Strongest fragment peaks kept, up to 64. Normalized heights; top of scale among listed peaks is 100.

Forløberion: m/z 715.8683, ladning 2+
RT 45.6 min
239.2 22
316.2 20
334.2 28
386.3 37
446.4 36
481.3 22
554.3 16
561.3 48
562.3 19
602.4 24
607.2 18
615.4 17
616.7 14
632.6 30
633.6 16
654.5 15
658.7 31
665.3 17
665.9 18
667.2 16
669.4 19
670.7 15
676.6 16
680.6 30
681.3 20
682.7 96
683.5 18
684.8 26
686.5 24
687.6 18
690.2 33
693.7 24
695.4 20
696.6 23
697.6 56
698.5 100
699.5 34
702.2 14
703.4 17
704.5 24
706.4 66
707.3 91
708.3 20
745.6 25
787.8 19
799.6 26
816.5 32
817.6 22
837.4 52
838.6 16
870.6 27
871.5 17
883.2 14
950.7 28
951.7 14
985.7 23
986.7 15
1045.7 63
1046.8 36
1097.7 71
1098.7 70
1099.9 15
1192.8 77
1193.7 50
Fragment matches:
b2 239.2
b3 386.3
y4 446.4
y5 561.3
y5 M+1 562.3
b5 615.4
y6 632.6
y6 M+1 633.6
b6-NH3 669.4
b6 686.5
prec-H2O(2+) 707.3
y7 745.6
b7 799.6
y8 816.5
b8 870.6
b8 M+1 871.5
b9 985.7
b9 M+1 986.7
y10 1045.7
y10 M+1 1046.8
y11 1192.8
y11 M+1 1193.7
Shortlist: {"THFTQALADASLR": "99%"}
Chemical formula: C62H99N19O20; Error: -6.5 ppm; Backbone bonds with an ion: 7 of 12; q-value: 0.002; Protein: Huntingtin (Htt, P42859); Taxon: Mus musculus; Residues whose order the peaks leave open: T1-H2, T4-Q5, A10-R13

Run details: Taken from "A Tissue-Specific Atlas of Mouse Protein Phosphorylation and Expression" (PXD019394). The analysed material came from Mus musculus. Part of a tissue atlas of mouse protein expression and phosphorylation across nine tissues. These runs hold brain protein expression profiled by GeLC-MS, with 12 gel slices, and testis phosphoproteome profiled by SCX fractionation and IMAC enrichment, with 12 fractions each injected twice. Sample details: run type: fraction series; material: brain; extract: whole proteome, in-gel tryptic digest; fraction: 2. Peptides were produced with trypsin as the protease. MS/MS on LTQ Orbitrap, fragmentation by CID. Fragment masses are of low resolution, good to about 0.5 m/z.